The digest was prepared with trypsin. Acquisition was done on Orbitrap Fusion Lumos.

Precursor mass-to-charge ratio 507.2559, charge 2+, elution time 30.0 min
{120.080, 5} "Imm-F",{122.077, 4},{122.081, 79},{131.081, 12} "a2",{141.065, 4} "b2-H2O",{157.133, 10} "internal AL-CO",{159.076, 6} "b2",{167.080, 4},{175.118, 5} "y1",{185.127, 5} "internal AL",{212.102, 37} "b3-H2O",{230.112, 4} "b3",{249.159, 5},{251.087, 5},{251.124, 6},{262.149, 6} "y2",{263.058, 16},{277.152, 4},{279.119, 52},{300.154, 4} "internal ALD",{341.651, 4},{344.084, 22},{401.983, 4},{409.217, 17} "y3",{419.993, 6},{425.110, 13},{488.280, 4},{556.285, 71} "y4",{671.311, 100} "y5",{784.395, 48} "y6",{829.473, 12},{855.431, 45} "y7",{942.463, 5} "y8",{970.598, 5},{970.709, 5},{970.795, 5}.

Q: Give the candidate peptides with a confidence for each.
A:
#1 ASALDFFSR	0.99

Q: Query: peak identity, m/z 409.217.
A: m/z 409.217 represents y3, namely the last 3 residues (FSR), charge 1+.

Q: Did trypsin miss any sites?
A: No.